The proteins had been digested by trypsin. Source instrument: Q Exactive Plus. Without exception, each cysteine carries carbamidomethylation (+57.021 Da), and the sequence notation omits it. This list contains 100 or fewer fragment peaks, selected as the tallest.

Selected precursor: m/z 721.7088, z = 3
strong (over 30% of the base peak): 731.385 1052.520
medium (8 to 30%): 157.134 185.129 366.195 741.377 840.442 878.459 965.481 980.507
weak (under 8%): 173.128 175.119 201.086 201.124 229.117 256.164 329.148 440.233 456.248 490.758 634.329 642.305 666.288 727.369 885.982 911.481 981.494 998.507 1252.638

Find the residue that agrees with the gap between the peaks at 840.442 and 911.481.
The step is 71.039; alanine (A) has residue mass 71.037 and matches it.

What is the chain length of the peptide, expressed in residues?
Number of residues: 20.

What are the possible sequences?
- ALAEQEVVASISSFPSCIVR: 99%

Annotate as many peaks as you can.
157.134,a2
173.128,int. SI-CO
175.119,y1
185.129,b2
201.086,int. AE
201.124,int. SI
229.117,int. EV
256.164,b3
366.195,y6++
634.329,y5
642.305,b6
731.385,y6
741.377,b7
840.442,b8
878.459,y7
911.481,b9
965.481,y8
980.507,b10-H2O
981.494,b10-NH3
998.507,b10
1052.520,y9
1252.638,y11

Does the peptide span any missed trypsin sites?
No site was missed.

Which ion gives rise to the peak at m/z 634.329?
That peak, m/z 634.329, is y5: the last 5 residues (SCIVR), charge 1+.